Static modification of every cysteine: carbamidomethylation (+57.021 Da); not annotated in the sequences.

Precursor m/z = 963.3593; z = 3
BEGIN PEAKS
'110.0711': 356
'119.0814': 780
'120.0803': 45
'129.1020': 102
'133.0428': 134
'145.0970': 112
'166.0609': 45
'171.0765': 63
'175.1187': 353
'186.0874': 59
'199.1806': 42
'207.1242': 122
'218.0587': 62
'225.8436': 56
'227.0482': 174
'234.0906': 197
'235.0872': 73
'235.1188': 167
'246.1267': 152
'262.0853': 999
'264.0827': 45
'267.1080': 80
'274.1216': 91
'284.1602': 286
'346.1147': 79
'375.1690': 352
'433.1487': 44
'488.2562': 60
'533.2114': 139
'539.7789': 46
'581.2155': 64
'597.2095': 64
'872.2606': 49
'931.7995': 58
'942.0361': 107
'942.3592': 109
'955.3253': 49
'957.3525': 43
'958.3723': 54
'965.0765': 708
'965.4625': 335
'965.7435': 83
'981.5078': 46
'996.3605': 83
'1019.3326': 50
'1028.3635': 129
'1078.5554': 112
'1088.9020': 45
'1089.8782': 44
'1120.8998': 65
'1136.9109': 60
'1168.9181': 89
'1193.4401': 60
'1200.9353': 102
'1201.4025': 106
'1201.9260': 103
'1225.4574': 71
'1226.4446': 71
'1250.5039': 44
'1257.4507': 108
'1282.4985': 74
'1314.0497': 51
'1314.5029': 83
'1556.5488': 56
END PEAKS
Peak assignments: immonium H (110.0711) | immonium F (120.0803) | immonium C(cam) (133.0428) | y1 (175.1187) | a2 (234.0906) | b2 (262.0853) | internal CGQ (346.1147) | b3 (375.1690) | y3-NH3 (433.1487) | b4 (488.2562) | y4-CH4SO (533.2114) | y4 (597.2095) | y6 (872.2606) | precursor-H2O+++ (957.3525) | y15-CH4SO++ (996.3605) | y7 (1019.3326) | y15++ (1028.3635) | b17++ (1088.9020) | y17++ (1120.8998) | y18-CH4SO++ (1168.9181) | y18++ (1200.9353) | y19-CH4SO++ (1225.4574) | y19++ (1257.4507)
Candidate: TCIICGQPHHEEEMM[Oxidation]FCDM[Oxidation]CDR (tentative) / TCIICGQPHHEEEM[Oxidation]MFCDM[Oxidation]CDR (tentative)

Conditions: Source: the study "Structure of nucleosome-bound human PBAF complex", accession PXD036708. The material is from Homo sapiens. Sample details: strain: Expi293F; material: purified recombinant PBAF complex bound to acetylated nucleosome; treatment: DSS cross-linking with ADP-BeF3. The sample was digested using trypsin. The fragmentation method was HCD, and the measurements were made on Q Exactive.